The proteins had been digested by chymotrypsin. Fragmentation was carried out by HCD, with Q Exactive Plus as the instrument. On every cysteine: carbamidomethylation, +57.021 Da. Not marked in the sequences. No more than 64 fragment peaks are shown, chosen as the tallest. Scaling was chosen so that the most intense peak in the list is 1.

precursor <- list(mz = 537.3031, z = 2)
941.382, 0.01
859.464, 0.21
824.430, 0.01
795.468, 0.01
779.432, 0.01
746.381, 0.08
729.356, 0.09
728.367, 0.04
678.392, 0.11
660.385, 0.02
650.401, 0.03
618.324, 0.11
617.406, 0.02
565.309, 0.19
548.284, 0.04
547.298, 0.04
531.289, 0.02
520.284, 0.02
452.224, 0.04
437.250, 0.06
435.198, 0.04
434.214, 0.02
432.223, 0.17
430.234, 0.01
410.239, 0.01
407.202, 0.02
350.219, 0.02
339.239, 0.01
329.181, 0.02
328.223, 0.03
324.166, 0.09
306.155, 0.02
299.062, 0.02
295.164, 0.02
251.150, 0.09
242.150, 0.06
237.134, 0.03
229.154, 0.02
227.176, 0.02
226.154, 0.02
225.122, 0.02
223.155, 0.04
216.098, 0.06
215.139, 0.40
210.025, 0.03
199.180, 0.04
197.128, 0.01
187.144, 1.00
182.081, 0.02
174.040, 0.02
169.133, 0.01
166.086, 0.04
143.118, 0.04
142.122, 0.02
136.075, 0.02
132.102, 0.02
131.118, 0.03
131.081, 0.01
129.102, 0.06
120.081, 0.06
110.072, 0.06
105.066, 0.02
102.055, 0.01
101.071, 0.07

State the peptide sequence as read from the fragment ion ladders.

Precursor m/z 537.3031 at 2+ works out to 1072.592 Da neutral mass.

The y series goes from the C-terminus, and its starting value is water plus a proton (19.018):
y1 182.081: +163.063 = Y
y2 295.164: +113.083 = L/I
y3 432.223: +137.059 = H
y4 531.289: +99.066 = V
y5 618.324: +87.035 = S
y6 746.381: +128.057 = Q
y7 859.464: +113.083 = L/I
The last y ion falls 214.13 short of MH+, which corresponds to a gap (could be L/I + T, in either order)

Stepping through the b ions from the N-terminus, beginning from a proton (1.007):
b2 215.139: +214.132 = a gap (could be L/I + T, in either order)
b3 328.223: +113.084 = L/I
b? 779.432: +451.209 = a stretch of undetermined residues
Last b ion to whole peptide (MH+, less water): 276.16 = a gap (could be L/I + Y, in either order)

The steps fix [214.132]LQSVHLY, where a mass stands for residues that they leave open. I and L are not distinguished.

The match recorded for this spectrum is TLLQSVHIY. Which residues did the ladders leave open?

214.132: TL, 214.132 by calculation
Its calculated mass is 1072.592 Da, and the precursor gives 1072.592.

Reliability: secure
Matched peaks: y_1 (182.081), y_2 (295.164), y_3 (432.223), y_4 (531.289), y_5 (618.324), y_6 (746.381), y_7 (859.464), y_7^2 (430.234), b_2 (215.139), b_3 (328.223), b_7 (779.432), y_6-H2O (728.367), y_6-NH3 (729.356), b_2-H2O (197.128), a_2 (187.144), internal-LL-CO (199.180), internal-QS (216.098), internal-HI-CO (223.155), internal-LL (227.176), internal-VH (237.134), internal-LQ (242.150), internal-HI (251.150), internal-SVH-H2O (306.155), internal-SVH (324.166), internal-LQS (329.181), internal-VHI (350.219), internal-SVHI (437.250), internal-QSVH (452.224), immonium Q (101.071), immonium H (110.072), immonium Y (136.075)